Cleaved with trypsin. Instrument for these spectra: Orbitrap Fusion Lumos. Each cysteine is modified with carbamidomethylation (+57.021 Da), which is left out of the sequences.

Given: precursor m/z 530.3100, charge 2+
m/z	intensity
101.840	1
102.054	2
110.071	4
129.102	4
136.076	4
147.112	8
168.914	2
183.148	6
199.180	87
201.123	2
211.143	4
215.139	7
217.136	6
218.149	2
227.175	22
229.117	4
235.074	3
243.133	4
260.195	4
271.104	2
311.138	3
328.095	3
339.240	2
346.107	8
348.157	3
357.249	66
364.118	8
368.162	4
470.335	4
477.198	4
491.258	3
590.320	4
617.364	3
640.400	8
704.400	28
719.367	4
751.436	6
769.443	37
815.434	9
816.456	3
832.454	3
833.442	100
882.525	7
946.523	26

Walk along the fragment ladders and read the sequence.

The neutral mass of the precursor (m/z 530.3100, 2+) is 1058.605 Da.

For the y series, read from the C-terminus and start from water plus a proton (19.018):
y1 147.112: +128.094 = K
y2 260.195: +113.083 = L/I
y3 357.249: +97.054 = P
y4 470.335: +113.086 = L/I
y5 617.364: +147.029 = M(+15.99)
y6 704.400: +87.036 = S
y7 833.442: +129.042 = E
y8 946.523: +113.081 = L/I
MH+ minus the last y ion: 113.09 = L/I

Calculated mass 1058.605 Da; matched peptide LLESM[+15.9949]IPIK. The mass differences alone cannot distinguish L from I.

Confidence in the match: high, 99%
Fragment matches: 102.054 immonium E, 129.102 y1-H2O, 147.112 y1, 183.148 internal IP-CO, 199.180 a2, 211.143 internal IP, 215.139 internal LE-CO, 227.175 b2, 235.074 internal SM[+15.9949], 243.133 internal LE, 260.195 y2, 339.240 y3-H2O, 346.107 internal ESM[+15.9949]-H2O, 348.157 internal SM[+15.9949]I, 357.249 y3, 364.118 internal ESM[+15.9949], 470.335 y4, 477.198 internal LESM[+15.9949], 617.364 y5, 640.400 y6-CH4SO, 704.400 y6, 769.443 y7-CH4SO, 815.434 y7-H2O, 833.442 y7, 882.525 y8-CH4SO, 946.523 y8